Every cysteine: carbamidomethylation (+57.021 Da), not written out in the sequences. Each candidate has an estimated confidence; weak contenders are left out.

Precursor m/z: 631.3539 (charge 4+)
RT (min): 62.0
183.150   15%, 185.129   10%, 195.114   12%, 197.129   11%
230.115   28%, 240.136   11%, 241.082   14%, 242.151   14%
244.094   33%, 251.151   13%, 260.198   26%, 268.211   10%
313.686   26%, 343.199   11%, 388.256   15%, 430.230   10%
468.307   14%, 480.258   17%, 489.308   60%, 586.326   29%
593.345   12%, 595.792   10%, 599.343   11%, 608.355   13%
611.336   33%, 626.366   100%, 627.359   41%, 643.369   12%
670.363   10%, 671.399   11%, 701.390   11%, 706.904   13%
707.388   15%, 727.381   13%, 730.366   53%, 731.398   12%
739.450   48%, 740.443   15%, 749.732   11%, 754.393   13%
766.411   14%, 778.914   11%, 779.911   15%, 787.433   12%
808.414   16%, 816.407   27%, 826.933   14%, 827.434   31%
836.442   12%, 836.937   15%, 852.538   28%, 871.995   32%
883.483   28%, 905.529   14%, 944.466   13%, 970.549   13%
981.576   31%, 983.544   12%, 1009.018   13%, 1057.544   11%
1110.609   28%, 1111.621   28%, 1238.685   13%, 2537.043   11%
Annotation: 260.198 [y2] | 388.256 [y3] | 489.308 [y4] | 626.366 [y5] | 313.686 [y5^2] | 739.450 [y6] | 852.538 [y7] | 981.576 [y8] | 1110.609 [y9] | 1238.685 [y10] | 430.230 [b4] | 586.326 [b10^2] | 706.904 [b12^2] | 608.355 [y5-H2O] | 611.336 [y10-NH3^2] | 731.398 [y12-H2O^2] | 826.933 [b14-H2O^2] | 827.434 [b14-NH3^2] | 883.483 [b15-H2O^2] | 1009.018 [b17-NH3^2] | 230.115 [int(TQ)] | 242.151 [int(QL)] | 244.094 [int(DQ)] | 251.151 [int(LH)] | 343.199 [int(TQL)] | 480.258 [int(LHTQ)] | 1111.621 [y9 13C]
Shortlist:
1) KVSDKEKIDQLQEELLHTQLK | 99%
PTMs: none | Chemical formula: C110H188N30O37 | Calculated mass: 2521.3752 Da | Precursor mass error: +4.5 ppm | Share of listed intensity explained: 56% | Bond coverage: 11 of 20 | Protein: Dynamin-like GTPase OPA1, mitochondrial (OPA1, O60313) | Precursor neutral mass: 2521.386 Da

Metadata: This one is from Homo sapiens. The protease here was trypsin. Acquired with HCD fragmentation.